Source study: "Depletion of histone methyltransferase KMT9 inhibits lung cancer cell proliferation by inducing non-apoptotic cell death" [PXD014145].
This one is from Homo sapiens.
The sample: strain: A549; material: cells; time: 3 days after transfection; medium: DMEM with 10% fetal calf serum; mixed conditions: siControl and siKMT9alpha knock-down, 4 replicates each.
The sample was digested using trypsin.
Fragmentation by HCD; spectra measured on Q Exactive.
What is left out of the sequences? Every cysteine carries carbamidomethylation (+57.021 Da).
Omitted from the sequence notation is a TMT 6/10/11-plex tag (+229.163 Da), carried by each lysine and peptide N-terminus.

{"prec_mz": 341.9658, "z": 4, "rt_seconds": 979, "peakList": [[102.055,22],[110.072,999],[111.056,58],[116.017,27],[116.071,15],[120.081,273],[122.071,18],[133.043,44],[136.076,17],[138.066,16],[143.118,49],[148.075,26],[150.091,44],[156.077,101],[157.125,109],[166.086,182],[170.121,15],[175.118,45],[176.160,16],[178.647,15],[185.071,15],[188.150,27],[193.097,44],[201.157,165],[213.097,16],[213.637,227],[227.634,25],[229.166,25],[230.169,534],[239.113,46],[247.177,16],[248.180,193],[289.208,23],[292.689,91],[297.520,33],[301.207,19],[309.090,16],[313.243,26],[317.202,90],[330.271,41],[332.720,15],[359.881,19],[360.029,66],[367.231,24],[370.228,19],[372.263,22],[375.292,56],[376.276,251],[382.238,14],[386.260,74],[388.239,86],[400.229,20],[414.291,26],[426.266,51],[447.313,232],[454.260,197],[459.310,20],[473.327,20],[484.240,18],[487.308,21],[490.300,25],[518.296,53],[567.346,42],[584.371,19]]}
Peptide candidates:
#1 SHILTHAK (98%)
Modifications: only the fixed ones; Elemental formula: C56[13C]8H107N15[15N]2O15; Calculated mass: 1363.8342 Da; Precursor mass error: -0.1 ppm; Share of listed intensity explained: 50%; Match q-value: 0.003; Protein's organism: Homo sapiens
Fragment assignments: 110.072 -> imm. H | 227.634 -> b2^2 | 230.169 -> intact tag | 289.208 -> a1 | 292.689 -> y3^2 | 317.202 -> b1 | 376.276 -> y1 | 382.238 -> b5-18^2 | 426.266 -> a2 | 447.313 -> y2 | 454.260 -> b2 | 567.346 -> b3 | 584.371 -> y3